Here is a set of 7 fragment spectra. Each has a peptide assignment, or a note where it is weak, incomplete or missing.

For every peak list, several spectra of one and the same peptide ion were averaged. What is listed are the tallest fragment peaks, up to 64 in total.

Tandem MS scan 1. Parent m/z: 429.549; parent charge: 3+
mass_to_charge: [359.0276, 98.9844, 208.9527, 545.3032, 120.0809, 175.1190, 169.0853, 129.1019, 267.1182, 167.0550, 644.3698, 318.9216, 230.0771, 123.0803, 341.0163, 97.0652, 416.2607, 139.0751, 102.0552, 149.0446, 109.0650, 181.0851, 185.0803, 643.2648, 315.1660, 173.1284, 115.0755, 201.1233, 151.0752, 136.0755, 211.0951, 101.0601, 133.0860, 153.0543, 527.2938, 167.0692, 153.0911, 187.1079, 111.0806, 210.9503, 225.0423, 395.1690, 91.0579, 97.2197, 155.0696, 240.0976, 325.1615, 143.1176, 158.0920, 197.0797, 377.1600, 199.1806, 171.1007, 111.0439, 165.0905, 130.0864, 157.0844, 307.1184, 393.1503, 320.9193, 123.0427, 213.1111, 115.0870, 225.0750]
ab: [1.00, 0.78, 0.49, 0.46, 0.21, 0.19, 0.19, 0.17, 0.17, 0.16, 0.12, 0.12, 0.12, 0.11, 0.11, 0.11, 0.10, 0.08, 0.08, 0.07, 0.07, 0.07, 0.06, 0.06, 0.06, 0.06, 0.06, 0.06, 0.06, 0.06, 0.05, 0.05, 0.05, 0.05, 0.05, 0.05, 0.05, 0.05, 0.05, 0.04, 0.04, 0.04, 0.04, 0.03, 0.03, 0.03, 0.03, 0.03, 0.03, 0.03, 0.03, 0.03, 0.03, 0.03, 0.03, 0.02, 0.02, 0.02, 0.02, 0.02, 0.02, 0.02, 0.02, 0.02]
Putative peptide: NN(+0.98)LDNAVEQLR (70%) or N(+0.98)NLDNAVEQLR (25%)
Ion assignments for the leading candidate: 175.1190 is y1, 416.2607 is y3, 545.3032 is y4, 644.3698 is y5, 230.0771 is b2, 643.2648 is b6, 158.0920 is y1-NH3, 527.2938 is y4-H2O, 315.1660 is a3, 102.0552 is Imm-E

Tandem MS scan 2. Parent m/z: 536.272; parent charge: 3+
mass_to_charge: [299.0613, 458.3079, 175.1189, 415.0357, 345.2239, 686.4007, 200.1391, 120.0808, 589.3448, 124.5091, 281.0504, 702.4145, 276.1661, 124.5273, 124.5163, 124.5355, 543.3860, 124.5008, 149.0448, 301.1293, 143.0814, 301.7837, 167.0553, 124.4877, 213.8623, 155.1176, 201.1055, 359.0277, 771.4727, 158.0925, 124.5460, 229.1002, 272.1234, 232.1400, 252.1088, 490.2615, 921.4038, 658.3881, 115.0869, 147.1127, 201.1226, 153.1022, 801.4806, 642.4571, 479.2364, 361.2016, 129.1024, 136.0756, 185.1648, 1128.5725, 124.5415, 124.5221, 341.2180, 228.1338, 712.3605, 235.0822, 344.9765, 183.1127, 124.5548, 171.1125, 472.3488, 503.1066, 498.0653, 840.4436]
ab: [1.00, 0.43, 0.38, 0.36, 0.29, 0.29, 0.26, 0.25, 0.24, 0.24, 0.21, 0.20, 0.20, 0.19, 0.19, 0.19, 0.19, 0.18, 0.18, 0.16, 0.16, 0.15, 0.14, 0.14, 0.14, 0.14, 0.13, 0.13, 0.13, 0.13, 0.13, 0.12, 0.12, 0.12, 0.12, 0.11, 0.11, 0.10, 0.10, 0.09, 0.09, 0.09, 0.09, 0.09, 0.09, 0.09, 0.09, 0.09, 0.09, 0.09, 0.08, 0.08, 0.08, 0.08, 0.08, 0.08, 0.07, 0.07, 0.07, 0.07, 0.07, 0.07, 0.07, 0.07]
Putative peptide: NINHPESEPMIIGR (99%)
Share of listed intensity explained: 25%
Ion assignments: 175.1189 is y1, 232.1400 is y2, 345.2239 is y3, 458.3079 is y4, 589.3448 is y5, 686.4007 is y6, 1128.5725 is y10, 228.1338 is b2, 479.2364 is b4, 921.4038 is b8, 158.0925 is y1-NH3, 200.1391 is a2

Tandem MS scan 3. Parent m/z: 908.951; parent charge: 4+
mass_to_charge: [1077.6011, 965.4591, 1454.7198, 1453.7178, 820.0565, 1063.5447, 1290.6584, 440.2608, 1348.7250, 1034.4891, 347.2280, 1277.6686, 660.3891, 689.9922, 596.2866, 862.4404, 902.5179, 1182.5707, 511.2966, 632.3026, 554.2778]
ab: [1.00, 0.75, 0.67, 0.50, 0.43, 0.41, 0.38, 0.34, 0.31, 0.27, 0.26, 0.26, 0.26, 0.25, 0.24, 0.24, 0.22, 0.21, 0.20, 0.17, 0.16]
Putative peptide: NPNRDITIYWGGREEQHLYDLC(+57.02)ELEALSLK (60%)
Ion assignments: 347.2280 is y3, 660.3891 is y6, 902.5179 is y8, 1290.6584 is y11, 1453.7178 is y12, 965.4591 is b16²⁺, 820.0565 is b20³⁺, 1454.7198 is y12+i

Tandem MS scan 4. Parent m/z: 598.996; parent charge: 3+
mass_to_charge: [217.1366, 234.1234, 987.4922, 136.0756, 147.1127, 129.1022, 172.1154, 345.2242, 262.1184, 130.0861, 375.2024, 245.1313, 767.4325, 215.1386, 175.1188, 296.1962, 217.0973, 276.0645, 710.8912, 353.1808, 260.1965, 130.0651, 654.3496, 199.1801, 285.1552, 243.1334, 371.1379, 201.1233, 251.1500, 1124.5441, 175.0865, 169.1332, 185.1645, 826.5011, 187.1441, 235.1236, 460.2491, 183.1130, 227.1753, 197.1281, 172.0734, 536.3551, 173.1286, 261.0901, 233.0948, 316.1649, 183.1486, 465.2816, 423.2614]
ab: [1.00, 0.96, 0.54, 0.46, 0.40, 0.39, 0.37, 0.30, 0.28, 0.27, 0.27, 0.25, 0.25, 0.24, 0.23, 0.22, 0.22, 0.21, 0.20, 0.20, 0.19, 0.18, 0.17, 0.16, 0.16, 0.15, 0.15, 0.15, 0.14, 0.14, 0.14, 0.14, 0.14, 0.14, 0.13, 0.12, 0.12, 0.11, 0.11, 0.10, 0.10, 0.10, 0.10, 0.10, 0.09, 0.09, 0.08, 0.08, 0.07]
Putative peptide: NFLLTEALRGEGAYLK (90%)
Share of listed intensity explained: 37%
Ion assignments: 147.1127 is y1, 260.1965 is y2, 423.2614 is y3, 654.3496 is y12²⁺, 710.8912 is y13²⁺, 767.4325 is y14²⁺, 262.1184 is b2, 375.2024 is b3, 129.1022 is y1-H2O, 130.0861 is y1-NH3, 234.1234 is a2, 136.0756 is Imm-Y, 235.1236 is a2+i

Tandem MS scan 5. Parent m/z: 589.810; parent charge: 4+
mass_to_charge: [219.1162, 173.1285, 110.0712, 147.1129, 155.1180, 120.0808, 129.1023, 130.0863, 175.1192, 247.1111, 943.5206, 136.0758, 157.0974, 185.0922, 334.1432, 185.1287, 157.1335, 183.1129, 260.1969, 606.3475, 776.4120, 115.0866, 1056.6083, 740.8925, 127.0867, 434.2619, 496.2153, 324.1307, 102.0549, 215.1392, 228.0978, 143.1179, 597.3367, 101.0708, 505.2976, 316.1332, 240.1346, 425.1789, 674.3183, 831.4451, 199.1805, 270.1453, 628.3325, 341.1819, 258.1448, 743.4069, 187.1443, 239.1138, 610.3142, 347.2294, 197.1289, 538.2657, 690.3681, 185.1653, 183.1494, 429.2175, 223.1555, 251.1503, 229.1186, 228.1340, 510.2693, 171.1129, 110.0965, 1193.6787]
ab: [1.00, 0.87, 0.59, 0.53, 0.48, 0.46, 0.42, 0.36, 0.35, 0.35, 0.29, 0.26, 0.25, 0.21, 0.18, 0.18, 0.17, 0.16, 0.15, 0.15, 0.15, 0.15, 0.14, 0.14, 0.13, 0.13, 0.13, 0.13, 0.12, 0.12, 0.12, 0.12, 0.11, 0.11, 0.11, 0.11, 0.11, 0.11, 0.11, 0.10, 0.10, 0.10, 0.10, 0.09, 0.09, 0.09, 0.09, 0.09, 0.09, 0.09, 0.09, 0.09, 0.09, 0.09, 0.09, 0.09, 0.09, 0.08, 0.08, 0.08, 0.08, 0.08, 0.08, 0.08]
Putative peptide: M(+15.99)VSLTGSIATGEHIISHTASSIK (99%)
Share of listed intensity explained: 60%
Ion assignments: 147.1129 is y1, 260.1969 is y2, 347.2294 is y3, 434.2619 is y4, 505.2976 is y5, 606.3475 is y6, 743.4069 is y7, 943.5206 is y9, 1056.6083 is y10, 597.3367 is y11²⁺, 690.3681 is y13²⁺, 740.8925 is y14²⁺, 776.4120 is y15²⁺, 247.1111 is b2, 334.1432 is b3, 129.1023 is y1-H2O, 130.0863 is y1-NH3, 183.1129 is b2-CH4SO, 270.1453 is b3-CH4SO, 316.1332 is b3-H2O, 429.2175 is b4-H2O, 628.3325 is b7-CH4SO, 674.3183 is b7-H2O, 219.1162 is a2, 157.1335 is internal IA-CO, 185.1287 is internal IA, 187.1443 is internal LT-CO, 197.1289 is internal LT-H2O, 215.1392 is internal LT, 223.1555 is internal HI-CO, 239.1138 is internal HT, 240.1346 is internal GSI-H2O, 251.1503 is internal HI, 258.1448 is internal GSI, 324.1307 is internal GEH, 425.1789 is internal TGEH, 102.0549 is Imm-E, 110.0712 is Imm-H

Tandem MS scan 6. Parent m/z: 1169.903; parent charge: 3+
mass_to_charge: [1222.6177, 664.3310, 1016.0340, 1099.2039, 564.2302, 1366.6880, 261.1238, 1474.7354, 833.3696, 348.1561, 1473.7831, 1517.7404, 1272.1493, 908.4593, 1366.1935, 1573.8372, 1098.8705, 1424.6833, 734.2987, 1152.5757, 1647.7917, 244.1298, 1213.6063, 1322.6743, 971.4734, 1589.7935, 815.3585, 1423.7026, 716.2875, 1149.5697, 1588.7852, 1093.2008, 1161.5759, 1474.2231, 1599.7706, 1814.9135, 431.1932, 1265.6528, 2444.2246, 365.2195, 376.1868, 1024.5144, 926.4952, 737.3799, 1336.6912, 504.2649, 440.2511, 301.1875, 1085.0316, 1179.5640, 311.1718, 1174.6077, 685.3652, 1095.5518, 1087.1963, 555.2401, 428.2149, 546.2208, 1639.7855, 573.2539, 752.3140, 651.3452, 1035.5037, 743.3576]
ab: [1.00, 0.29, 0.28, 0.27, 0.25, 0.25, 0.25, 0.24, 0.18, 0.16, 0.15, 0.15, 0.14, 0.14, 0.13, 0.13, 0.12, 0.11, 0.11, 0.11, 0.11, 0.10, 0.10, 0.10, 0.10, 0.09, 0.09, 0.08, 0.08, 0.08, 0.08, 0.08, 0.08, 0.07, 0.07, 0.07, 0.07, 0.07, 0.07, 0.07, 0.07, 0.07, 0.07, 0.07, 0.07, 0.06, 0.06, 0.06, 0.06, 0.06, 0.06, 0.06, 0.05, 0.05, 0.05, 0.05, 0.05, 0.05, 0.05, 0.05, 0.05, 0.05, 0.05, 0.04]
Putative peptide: NVPYSTDSTVPSASASELIDHALQMNKFEVEK (99%)
Share of listed intensity explained: 64%
Ion assignments: 504.2649 is y4, 651.3452 is y5, 1024.5144 is y8, 1152.5757 is y9, 1265.6528 is y10, 1336.6912 is y11, 1473.7831 is y12, 737.3799 is y12²⁺, 1588.7852 is y13, 1016.0340 is y17²⁺, 2444.2246 is y22, 1222.6177 is y22²⁺, 1272.1493 is y23²⁺, 1322.6743 is y24²⁺, 1366.1935 is y25²⁺, 1423.7026 is y26²⁺, 1474.2231 is y27²⁺, 1517.7404 is y28²⁺, 1647.7917 is y30²⁺, 1098.8705 is y30³⁺, 311.1718 is b3, 244.1298 is y4-NH3²⁺, 1213.6063 is y22-H2O²⁺, 261.1238 is internal PY, 348.1561 is internal PYS, 376.1868 is internal FEV, 564.2302 is internal PYSTD, 1099.2039 is y30³⁺+i, 1366.6880 is y25²⁺+i, 1474.7354 is y27²⁺+i, 1589.7935 is y13+i

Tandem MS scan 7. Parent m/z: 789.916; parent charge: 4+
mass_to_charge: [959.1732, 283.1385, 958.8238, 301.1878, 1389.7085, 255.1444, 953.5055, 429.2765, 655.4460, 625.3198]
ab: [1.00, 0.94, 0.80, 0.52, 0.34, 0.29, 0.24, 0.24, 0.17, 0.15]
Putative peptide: PGQPEPVRTVDALGNVHYDDNQVILKGPK (60%)
Ion assignments: 301.1878 is y3, 429.2765 is y4, 655.4460 is y6, 1389.7085 is y12, 958.8238 is y26³⁺, 283.1385 is b3, 255.1444 is a3, 959.1732 is y26³⁺+i

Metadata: organism=Escherichia coli. Fragmentation: HCD.